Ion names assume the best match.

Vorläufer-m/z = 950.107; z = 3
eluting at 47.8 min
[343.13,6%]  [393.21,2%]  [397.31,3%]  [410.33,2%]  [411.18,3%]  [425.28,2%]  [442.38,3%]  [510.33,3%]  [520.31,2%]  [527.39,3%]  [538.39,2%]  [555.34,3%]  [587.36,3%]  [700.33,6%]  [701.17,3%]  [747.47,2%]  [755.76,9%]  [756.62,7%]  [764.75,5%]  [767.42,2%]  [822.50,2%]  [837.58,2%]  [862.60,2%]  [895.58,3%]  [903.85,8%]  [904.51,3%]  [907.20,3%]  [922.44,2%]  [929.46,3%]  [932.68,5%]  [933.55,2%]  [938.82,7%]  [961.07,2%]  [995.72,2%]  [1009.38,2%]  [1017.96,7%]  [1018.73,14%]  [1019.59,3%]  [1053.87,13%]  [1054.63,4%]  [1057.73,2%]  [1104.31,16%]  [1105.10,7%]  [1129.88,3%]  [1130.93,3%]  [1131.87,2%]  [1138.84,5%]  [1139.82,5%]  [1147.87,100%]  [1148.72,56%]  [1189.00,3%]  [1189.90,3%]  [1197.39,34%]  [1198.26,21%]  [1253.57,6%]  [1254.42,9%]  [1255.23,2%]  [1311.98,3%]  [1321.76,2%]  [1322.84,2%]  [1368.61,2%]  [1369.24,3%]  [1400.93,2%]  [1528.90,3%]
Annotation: 1147.87 y19^2; 1197.39 y20^2; 1104.31 y18^2; 1053.87 y17^2; 755.76 y12-H2O^2 or y12-NH3^2; 1017.96 y16^2; 343.13 b3; 1253.57 y21^2; 587.36 y4; 555.34 b5; 1321.76 b12; 961.07 y15^2; 1322.84 b12 M+1
Potential peptides:
1. LNN(deam)LVSTANDYDQPFC(cam)ASHLHFQR, probability 50%
2. LN(deam)NLVSTANDYDQPFC(cam)ASHLHFQR, probability 35%
3. LNNLVSTANDYDQ(deam)PFC(cam)ASHLHFQR, probability 5%
Same sequence; the site is what is uncertain.
Organism: Trypanosoma brucei

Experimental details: organism=Trypanosoma brucei brucei TREU927. The sample: strain: TREU927; material: affinity-purified mitoribosomal small subunit assembly intermediate. Proteolysis was carried out with trypsin. For these measurements the instrument was LTQ Orbitrap Elite. MS2 resolution: low (0.5 m/z tolerance).